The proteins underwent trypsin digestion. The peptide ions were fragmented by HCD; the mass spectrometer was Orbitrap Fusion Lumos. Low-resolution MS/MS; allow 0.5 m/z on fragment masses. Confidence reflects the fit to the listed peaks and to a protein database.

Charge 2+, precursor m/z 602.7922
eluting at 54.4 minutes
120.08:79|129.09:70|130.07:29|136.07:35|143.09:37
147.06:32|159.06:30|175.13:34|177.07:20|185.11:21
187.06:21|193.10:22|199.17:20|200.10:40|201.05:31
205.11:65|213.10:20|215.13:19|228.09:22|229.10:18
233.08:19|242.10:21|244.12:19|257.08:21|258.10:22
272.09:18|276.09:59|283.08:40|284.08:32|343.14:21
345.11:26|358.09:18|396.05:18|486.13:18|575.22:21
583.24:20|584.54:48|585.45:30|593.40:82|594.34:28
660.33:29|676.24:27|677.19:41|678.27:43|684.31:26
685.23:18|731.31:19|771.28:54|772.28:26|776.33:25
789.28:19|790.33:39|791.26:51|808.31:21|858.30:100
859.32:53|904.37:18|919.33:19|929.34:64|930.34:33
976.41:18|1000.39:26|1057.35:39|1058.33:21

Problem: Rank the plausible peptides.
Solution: FGAASSTFFNR, 99%

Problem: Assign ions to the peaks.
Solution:
175.13,y1+
583.24,y4+
684.31,y5+
771.28,y6+
858.30,y7+
929.34,y8+
1000.39,y9+
1057.35,y10+
205.11,b2+
276.09,b3+
272.09,y2-NH3+
187.06,b2-H2O+
258.10,b3-H2O+
177.07,a2+
593.40,parent-H2O++
772.28,y6+ isotope
859.32,y7+ isotope
930.34,y8+ isotope
1058.33,y10+ isotope